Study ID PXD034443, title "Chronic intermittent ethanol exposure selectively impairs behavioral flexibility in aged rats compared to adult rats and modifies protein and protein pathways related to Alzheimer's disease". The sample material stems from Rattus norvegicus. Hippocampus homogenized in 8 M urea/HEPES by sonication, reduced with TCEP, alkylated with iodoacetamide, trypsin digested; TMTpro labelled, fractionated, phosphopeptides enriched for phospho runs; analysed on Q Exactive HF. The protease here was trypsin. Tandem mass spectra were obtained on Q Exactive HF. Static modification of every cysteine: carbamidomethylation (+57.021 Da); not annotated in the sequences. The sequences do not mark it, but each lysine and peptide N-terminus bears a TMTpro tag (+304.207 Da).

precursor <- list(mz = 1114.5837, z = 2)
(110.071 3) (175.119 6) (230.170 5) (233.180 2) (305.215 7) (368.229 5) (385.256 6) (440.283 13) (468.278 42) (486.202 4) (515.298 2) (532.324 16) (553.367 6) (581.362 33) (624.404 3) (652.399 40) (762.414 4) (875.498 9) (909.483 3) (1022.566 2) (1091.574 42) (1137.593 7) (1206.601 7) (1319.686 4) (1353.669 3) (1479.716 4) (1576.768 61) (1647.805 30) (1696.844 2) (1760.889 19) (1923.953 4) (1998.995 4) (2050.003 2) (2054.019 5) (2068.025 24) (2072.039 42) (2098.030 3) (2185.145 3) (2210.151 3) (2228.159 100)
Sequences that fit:
1) YIAPCLDSELTEFPLR: 99%
Chemical formula: C95[13C]7H159N21[15N]2O30S | Matched intensity: 83% | Measured neutral mass: 2227.153 Da | Order not shown by the fragments: S8-E9, T11-E12, P14-L15
Ion assignments:
mz,ion
175.119,y1
385.256,y3
532.324,y4
762.414,y6
875.498,y7
1091.574,y9
1206.601,y10
1319.686,y11
1479.716,y12
1576.768,y13
1647.805,y14
1760.889,y15
468.278,b1
581.362,b2
652.399,b3
909.483,b5
1022.566,b6
1137.593,b7
1353.669,b9
1696.844,b12
368.229,y3-NH3
515.298,y4-NH3
440.283,a1
553.367,a2
624.404,a3
2228.159,precursor
486.202,int PCLD
305.215,cleaved tag